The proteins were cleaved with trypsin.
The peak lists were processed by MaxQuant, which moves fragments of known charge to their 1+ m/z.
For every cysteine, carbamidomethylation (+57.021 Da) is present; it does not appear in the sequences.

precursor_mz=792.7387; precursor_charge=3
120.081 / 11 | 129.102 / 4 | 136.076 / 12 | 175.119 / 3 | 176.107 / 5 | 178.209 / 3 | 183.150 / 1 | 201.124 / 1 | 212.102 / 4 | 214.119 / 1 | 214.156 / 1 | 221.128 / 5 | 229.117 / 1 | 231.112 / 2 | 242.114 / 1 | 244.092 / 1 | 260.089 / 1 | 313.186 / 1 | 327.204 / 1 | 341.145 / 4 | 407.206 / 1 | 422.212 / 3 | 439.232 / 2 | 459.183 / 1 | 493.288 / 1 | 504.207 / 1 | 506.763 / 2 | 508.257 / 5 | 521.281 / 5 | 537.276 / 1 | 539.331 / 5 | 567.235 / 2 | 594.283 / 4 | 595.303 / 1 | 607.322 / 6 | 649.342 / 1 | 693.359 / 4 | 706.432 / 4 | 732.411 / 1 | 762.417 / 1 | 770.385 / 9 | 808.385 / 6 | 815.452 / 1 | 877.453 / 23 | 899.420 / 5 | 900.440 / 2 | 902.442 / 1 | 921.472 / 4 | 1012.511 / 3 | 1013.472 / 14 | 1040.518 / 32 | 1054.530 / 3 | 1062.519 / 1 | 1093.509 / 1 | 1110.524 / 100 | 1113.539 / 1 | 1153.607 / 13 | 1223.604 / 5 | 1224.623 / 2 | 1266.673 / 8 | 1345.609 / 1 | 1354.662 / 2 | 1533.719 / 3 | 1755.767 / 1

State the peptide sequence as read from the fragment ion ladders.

At charge 3+, a precursor m/z of 792.7387 gives a neutral mass of 2375.194 Da.

The y series goes from the C-terminus, and its starting value is water plus a proton (19.018):
y1 175.119: +156.101 = R
y3 407.206: +232.087 = a gap (could be M + T, in either order)
y4 508.257: +101.051 = T
y5 607.322: +99.065 = V
y6 770.385: +163.063 = Y
y7 899.420: +129.035 = E
y8 1013.472: +114.052 = N
y9 1110.524: +97.052 = P
y10 1223.604: +113.080 = L/I
Intact peptide (MH+) less the final y ion: 1152.60 = a stretch that the mass alone does not identify

Stepping through the b ions from the N-terminus, beginning from a proton (1.007):
b(n) 422.212: +421.205 = a stretch that the mass alone does not identify
b(n) 521.281: +99.069 = V
b(n) 649.342: +128.061 = a gap (could be Q, or A + G, in either order)
b(n) 762.417: +113.075 = L/I
b(n) 877.453: +115.036 = D
b(n) 1040.518: +163.065 = Y
b(n) 1153.607: +113.089 = L/I
b(n) 1266.673: +113.066 = L/I

Result: {421.205}V{128.061}LDYLLPNEYVT{232.087}R, incomplete where a mass is shown. L is written for L/I.

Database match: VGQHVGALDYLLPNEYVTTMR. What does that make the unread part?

421.205 = VGQH (calculated 421.207)
128.061 = GA (calculated 128.059)
232.087 = TM (calculated 232.088)
The whole peptide comes to 2375.194 Da, against 2375.194 measured.

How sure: near certain, 99%
Peak identities:
  175.119 y_1
  407.206 y_3
  508.257 y_4
  607.322 y_5
  770.385 y_6
  899.420 y_7
  1013.472 y_8
  1110.524 y_9
  1223.604 y_10
  422.212 b_4
  521.281 b_5
  649.342 b_7
  762.417 b_8
  877.453 b_9
  439.232 b_9 2+
  1040.518 b_10
  1153.607 b_11
  1266.673 b_12
  1093.509 y_9-NH3
  129.102 a_2
  493.288 a_5
  201.124 int. VT
  212.102 int. PN
  229.117 int. LD
  244.092 int. NE
  341.145 int. PNE
  504.207 int. PNEY
  136.076 Y immonium